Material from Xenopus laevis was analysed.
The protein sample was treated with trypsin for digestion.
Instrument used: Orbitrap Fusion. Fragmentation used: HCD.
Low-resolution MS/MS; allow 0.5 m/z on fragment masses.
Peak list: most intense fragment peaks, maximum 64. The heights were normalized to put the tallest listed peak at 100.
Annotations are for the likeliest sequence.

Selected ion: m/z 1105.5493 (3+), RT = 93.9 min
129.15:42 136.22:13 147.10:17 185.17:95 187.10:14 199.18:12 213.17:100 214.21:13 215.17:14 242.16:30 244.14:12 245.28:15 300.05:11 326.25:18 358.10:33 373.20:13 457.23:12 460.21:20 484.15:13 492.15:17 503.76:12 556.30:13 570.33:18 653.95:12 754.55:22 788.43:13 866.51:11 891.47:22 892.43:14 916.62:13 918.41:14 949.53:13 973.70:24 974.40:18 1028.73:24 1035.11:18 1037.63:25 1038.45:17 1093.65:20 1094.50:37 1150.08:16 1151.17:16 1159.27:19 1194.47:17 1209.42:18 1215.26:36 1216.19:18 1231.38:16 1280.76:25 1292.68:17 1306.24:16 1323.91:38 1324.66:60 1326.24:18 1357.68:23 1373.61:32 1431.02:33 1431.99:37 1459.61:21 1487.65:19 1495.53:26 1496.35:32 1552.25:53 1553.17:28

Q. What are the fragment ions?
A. y1-H2O (129.15), Imm-Y (136.22), y1 (147.10), a2 (185.17), b2 (213.17), b3 (326.25), y3-H2O (373.20), y4 (492.15), y8^2 (503.76), b5 (570.33), y6 (754.55), y7 (891.47), y7+i (892.43), y16^2 (973.70), y17-H2O^2 (1028.73), y26^3 (1035.11), y17^2 (1037.63), y9 (1093.65), y18^2 (1094.50), y10 (1194.47), y22^2 (1323.91), y11 (1357.68), y23^2 (1373.61), y24^2 (1431.02), y25^2 (1495.53)

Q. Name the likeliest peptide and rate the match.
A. VILEDVSMLQIKPDQFTYTSDHFDTIMK 99%